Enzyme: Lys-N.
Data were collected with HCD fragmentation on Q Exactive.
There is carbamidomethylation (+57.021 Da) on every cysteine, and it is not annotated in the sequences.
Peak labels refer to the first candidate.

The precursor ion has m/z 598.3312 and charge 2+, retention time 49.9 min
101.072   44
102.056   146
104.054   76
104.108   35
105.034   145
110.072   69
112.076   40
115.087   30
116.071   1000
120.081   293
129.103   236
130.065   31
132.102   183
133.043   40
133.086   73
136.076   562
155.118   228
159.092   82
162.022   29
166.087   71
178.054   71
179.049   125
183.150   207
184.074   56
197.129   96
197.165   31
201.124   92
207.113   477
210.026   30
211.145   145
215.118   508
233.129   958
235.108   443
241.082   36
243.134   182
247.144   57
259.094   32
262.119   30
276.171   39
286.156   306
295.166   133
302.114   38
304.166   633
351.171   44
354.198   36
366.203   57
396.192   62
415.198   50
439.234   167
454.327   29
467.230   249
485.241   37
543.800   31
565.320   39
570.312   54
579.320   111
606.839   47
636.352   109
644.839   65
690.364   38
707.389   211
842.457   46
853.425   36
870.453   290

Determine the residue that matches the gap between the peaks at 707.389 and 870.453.
With a residue mass of 163.063, tyrosine (Y) matches the gap of 163.064.

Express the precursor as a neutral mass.
With 1.00728 as the proton mass, (m/z − 1.00728) × 2 = 1194.648 Da.

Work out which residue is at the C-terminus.
P, proline.

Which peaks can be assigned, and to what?
y1 at 116.071, F immonium at 120.081, Y immonium at 136.076, y2-H2O at 211.145, b2 at 276.171, b6²⁺ at 354.198, b5 at 636.352, b6-NH3 at 690.364, b6 at 707.389, a7 at 842.457, b7-NH3 at 853.425, b7 at 870.453

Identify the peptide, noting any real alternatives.
KFFNVAYPLP
Conf.: very high, 99%